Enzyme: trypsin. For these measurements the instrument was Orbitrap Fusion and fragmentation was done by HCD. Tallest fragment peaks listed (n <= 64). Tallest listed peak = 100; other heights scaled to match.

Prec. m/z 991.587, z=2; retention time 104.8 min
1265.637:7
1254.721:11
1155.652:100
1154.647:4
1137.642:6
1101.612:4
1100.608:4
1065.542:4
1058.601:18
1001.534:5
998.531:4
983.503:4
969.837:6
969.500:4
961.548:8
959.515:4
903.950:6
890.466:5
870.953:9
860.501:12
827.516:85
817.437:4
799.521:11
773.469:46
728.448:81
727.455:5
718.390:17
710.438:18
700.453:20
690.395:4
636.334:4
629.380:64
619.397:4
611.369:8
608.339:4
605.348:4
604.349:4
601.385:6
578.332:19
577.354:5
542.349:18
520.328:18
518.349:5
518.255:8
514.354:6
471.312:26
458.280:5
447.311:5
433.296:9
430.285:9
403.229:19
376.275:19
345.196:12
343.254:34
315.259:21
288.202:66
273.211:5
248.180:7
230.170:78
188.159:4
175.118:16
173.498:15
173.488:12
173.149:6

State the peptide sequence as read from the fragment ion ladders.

The precursor, m/z 991.587 with charge state 2+, has neutral mass 1981.159 Da.

y series | from C-terminus | start H2O + H+ (19.018):
y1 376.275: +357.257 = K(+229.16)
y2 433.296: +57.021 = G
y3 520.328: +87.032 = S
y4 619.397: +99.069 = V
y6 773.469: +154.072 = possibly G + P
y7 860.501: +87.032 = S
y8 961.548: +101.047 = T
y9 1058.601: +97.053 = P
y10 1155.652: +97.051 = P
y11 1254.721: +99.069 = V
Whole peptide (MH+) minus the last y ion: 727.45 = a gap (residues unknown)

b series from the N-terminal end, starting value H+ (1.007):
b1 343.254: +342.247 = L/I with the terminal +229.16
b2 471.312: +128.058 = Q
b3 542.349: +71.037 = A
b4 629.380: +87.031 = S
b5 728.448: +99.068 = V
b6 827.516: +99.068 = V

Partial sequence: [TMT6plex]-LQASVVPPTS(154.072 Da)VSGK[TMT6plex]. L is written for L/I.

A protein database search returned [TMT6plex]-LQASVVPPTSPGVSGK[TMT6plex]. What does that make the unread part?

Gap 154.072 -> PG (154.074)
The whole peptide comes to 1981.161 Da, against 1981.159 measured.

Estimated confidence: 0.99
Annotated peaks: 230.17 -> tag ion | 315.26 -> a1 | 343.25 -> b1 | 376.28 -> y1 | 433.30 -> y2 | 471.31 -> b2 | 514.35 -> a3 | 520.33 -> y3 | 542.35 -> b3 | 578.33 -> y10(2+) | 601.39 -> y4-H2O | 611.37 -> b4-H2O | 619.40 -> y4 | 629.38 -> b4 | 700.45 -> a5 | 710.44 -> b5-H2O | 728.45 -> b5 | 773.47 -> y6 | 799.52 -> a6 | 827.52 -> b6 | 860.50 -> y7 | 961.55 -> y8 | 1058.60 -> y9 | 1137.64 -> y10-H2O | 1155.65 -> y10 | 1254.72 -> y11
Probably co-isolated: [TMT6plex]-ISSSNPYSTVTVDDIR [z=2] - 175.12 -> y1 | 288.20 -> y2 | 403.23 -> y3 | 430.29 -> b2 | 518.26 -> y4 | 604.35 -> b4 | 718.39 -> b5 | 817.44 -> y7 | 1065.54 -> b8 | 1265.64 -> y11